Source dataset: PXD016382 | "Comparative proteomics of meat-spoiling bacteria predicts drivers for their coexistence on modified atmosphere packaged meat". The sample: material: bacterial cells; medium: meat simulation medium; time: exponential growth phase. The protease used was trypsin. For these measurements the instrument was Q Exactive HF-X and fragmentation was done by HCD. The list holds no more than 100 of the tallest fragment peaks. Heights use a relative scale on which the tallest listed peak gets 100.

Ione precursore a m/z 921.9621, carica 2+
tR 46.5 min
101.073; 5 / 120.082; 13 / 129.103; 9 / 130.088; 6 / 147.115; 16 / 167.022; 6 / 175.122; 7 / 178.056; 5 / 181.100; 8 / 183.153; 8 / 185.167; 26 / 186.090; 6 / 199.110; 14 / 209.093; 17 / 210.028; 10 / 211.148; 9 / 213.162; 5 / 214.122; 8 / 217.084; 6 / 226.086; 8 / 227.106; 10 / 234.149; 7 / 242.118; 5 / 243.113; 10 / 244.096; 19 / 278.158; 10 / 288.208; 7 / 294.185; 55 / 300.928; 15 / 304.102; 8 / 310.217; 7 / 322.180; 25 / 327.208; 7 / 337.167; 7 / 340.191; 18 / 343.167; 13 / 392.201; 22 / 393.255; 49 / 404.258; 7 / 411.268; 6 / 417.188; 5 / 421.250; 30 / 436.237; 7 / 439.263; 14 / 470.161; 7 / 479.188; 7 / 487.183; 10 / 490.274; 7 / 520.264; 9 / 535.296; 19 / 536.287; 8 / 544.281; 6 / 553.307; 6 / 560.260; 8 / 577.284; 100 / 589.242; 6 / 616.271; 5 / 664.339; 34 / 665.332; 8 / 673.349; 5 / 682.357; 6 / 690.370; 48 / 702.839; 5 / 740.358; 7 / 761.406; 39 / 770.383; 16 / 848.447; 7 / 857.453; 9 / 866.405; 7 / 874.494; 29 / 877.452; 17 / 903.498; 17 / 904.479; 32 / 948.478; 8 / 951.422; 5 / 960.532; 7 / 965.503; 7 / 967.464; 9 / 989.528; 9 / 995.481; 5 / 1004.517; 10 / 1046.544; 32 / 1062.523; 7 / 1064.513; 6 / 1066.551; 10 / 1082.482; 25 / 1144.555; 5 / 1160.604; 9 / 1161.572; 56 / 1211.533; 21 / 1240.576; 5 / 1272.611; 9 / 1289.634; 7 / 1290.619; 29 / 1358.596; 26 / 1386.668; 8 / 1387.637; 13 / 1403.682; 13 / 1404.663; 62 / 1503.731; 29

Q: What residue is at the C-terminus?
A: K = lysine.

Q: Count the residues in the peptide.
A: It contains 17 residues.

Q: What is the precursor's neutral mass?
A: A neutral mass of 1841.910 Da follows from (m/z − 1.00728) × 2.

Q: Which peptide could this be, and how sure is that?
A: EPIVNEN[+0.9840]GDLAIGQNMK - 99%

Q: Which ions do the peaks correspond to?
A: 577.284 [y5]; 1404.663 [y13]; 1161.572 [y11]; 690.370 [y6]; 761.406 [y7]; 664.339 [b6-H2O]; 1046.544 [y10]; 421.250 [b4-H2O]; 874.494 [y8]; 1290.619 [y12]; 1503.731 [y14]; 185.167 [IV-CO internal]; 322.180 [b3-H2O]; 392.201 [y3]; 535.296 [b5-H2O]; 244.096 [NE internal]; 340.191 [b3]; 209.093 [b2-H2O]; 147.115 [y1]; 199.110 [a2]; 439.263 [b4]; 343.167 [VNE internal]; 1387.637 [y13-NH3]; 227.106 [b2]; 243.113 [QN internal]; 278.158 [y2]; 129.103 [y1-H2O]; 211.148 [PI internal]; 989.528 [y9]; 520.264 [y4]; 1272.611 [y12-H2O]; 214.122 [VN internal]; 560.260 [y5-NH3]; 183.153 [PI-CO internal]; 226.086 [NE-H2O internal]; 327.208 [IVN internal]; 310.217 [PIV internal]; 1064.513 [b10-H2O]; 682.357 [b6]; 411.268 [a4]; 553.307 [b5]; 186.090 [GQ internal]; 130.088 [y1-NH3]; 951.422 [b9-H2O]; 702.839 [y13^2+]; 101.073 [imm(Q)]; 673.349 [y6-NH3]; 1144.555 [y11-NH3]; 213.162 [IV internal]

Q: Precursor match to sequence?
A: The theoretical value, m/z 921.9487, yields a relative error of +14.5 ppm.

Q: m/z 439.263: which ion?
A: The signal at m/z 439.263 is annotated b4: the first 4 residues (EPIV), charge 1+.

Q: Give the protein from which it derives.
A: Dihydrolipoamide acetyltransferase component of pyruvate dehydrogenase complex (KII88_07210, A0AB35G0A4, Leuconostoc gelidum), residues 375 to 391.

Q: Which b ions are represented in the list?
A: b2, b3, b4, b5 and b6.